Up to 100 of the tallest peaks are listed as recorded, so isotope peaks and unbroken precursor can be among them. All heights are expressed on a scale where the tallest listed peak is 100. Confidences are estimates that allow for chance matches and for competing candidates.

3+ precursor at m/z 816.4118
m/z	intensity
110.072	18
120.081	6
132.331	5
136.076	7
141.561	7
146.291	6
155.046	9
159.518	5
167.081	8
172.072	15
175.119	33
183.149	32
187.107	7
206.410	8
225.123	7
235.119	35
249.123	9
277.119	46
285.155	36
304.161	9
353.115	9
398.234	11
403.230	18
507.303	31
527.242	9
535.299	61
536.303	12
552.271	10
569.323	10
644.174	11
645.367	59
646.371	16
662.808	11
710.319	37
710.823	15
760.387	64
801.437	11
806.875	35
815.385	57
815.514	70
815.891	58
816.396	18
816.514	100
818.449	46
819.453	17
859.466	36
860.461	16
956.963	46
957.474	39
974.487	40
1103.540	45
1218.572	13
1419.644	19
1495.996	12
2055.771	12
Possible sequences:
1. GNLLHPSVPISNDEDVDNKVER | 99%
PTMs: none
Molecular formula: C103H167N31O38
Mass error: +1.9 ppm
Intensity explained: 59%
Bonds covered: 15 of 21
From protein: Serine--tRNA ligase, cytoplasmic (SARS1, P49591)
Protein positions: 136-157
Residues the ladder does not order: G1-N2, P6-V8, P9-I10, S11-N12, N18-K19
Interpreted peaks: 110.07 immonium H, 155.05 b2-NH3, 172.07 b2, 175.12 y1, 187.11 internal-SV, 235.12 internal-HP, 285.16 b3, 304.16 y2, 398.23 b4, 403.23 y3, 507.30 a5, 527.24 internal-PISND, 535.30 b5, 536.30 b5 isotope, 552.27 y9^2+, 645.37 y5, 646.37 y5 isotope, 710.32 y12^2+, 710.82 y12^2+ isotope, 760.39 y6, 801.44 b8-NH3, 806.88 y14-NH3^2+, 818.45 b8, 819.45 b8 isotope, 859.47 y7, 956.96 y17^2+, 974.49 y8, 1103.54 y9, 1218.57 y10, 1419.64 y12

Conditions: Organism of origin: Homo sapiens. Peptides were fragmented with HCD.